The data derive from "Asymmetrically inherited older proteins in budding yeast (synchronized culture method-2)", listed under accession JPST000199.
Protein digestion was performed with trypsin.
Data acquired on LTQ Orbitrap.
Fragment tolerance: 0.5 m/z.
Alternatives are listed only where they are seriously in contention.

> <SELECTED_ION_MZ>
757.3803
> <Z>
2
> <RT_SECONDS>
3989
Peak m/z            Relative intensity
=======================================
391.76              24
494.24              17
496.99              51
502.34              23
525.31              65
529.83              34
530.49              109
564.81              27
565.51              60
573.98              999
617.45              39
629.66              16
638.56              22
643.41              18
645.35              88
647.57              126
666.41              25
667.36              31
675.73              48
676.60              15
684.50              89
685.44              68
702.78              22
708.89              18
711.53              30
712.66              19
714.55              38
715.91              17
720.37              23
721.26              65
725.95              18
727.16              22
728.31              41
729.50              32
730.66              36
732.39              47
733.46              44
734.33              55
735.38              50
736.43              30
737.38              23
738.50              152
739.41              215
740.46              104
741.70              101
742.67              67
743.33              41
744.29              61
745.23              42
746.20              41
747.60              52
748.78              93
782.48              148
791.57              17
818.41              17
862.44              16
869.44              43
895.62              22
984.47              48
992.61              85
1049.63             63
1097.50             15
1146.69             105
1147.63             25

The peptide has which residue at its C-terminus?
Arginine, symbol R.

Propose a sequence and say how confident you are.
YGFPGPIHDLQNR (0.99)

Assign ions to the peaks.
y4 530.49, y5 645.35, y6 782.48, y6 2+ 391.76, y7 895.62, y8 992.61, y9 1049.63, y9 2+ 525.31, y10 1146.69, y10 2+ 573.98, y11 2+ 647.57, b7 732.39, b8 869.44, b9 984.47, precursor-H2O 2+ 748.78, y10 isotope 1147.63

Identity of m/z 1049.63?
Ion y9 is the peak at m/z 1049.63: the last 9 residues (GPIHDLQNR), charge 1+.

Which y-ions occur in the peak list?
y4, y5, y6, y7, y8, y9, y10 and y11.

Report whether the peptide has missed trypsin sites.
Zero.

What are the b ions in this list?
b7, b8 and b9.